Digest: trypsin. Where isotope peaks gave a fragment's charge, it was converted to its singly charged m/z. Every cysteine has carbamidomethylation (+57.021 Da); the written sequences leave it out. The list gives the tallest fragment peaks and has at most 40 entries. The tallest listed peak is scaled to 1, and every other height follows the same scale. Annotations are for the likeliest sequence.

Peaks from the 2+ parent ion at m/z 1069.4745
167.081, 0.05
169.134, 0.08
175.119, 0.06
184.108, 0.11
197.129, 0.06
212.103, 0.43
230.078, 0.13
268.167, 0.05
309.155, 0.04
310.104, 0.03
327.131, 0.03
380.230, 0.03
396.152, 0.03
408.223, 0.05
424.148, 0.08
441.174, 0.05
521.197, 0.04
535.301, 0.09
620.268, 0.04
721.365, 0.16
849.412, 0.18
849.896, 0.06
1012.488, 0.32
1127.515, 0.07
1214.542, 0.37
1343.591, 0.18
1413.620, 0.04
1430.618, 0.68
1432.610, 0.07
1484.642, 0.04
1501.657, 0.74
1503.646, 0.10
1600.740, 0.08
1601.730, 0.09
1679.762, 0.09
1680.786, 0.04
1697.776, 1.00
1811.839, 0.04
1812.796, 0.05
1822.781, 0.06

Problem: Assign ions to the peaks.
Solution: 175.119 y1 +R, 535.301 y4 +NFV, 721.365 y6 +GE, 1012.488 y8 +YQ, 1127.515 y9 +D, 1214.542 y10 +S, 1343.591 y11 +E, 1430.618 y12 +S, 1501.657 y13 +A, 1600.740 y14 +V, 1697.776 y15 +P, 1811.839 y16 +N, 230.078 b2 +DN, 327.131 b3 +P, 441.174 b4 +N, 1484.642 y13-NH3, 1679.762 y15-H2O, 310.104 b3-NH3, 424.148 b4-NH3, 521.197 b5-NH3, 620.268 b6-NH3, 169.134 int PV-CO, 184.108 int NP-CO, 197.129 int PV, 212.103 int NP, 268.167 int PVA, 309.155 int PNP, 408.223 int PNPV, 1601.730 y14 isotope

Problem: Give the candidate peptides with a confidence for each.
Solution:
1. DNPNPVASESDYQGENFVR (near certain)